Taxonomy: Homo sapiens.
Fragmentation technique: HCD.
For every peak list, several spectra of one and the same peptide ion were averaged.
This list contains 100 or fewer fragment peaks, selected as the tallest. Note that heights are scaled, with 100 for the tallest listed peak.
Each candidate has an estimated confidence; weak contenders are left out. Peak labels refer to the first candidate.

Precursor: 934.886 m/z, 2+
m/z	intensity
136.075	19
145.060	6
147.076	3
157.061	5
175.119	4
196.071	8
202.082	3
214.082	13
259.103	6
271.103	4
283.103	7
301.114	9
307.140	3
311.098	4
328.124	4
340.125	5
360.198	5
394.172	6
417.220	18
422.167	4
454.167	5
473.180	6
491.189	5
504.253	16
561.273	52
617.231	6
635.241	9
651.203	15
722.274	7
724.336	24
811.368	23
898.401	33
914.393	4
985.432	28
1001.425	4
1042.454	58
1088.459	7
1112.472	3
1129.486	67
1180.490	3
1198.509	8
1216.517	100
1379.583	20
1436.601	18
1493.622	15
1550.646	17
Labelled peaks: 147.076 -> y1 +Q; 360.198 -> y3 +GR; 417.220 -> y4 +G; 504.253 -> y5 +S; 561.273 -> y6 +G; 724.336 -> y7 +Y; 811.368 -> y8 +S; 898.401 -> y9 +S; 985.432 -> y10 +S; 1042.454 -> y11 +G; 1129.486 -> y12 +S; 1216.517 -> y13 +S; 1379.583 -> y14 +Y; 1436.601 -> y15 +G; 1493.622 -> y16 +G; 1550.646 -> y17 +G; 145.060 -> b2 +GS; 1198.509 -> y13-H2O; 214.082 -> b3-H2O; 301.114 -> b4-H2O; 635.241 -> b8-H2O; 722.274 -> b9-H2O; 202.082 -> SGG internal; 259.103 -> SGGG internal; 136.075 -> imm Y
Suggested sequence: GSSSGGGYSSGSSSYGSGGRQ
Probability correct: 0.99
Modified residues: none
Formula: C72H109N25O34
Theoretical neutral mass: 1867.7569 Da
Intensity explained: 84%
Bond coverage: 17 of 20
Species: Homo sapiens
Stretches of unproven order: G1-S2, G19-R20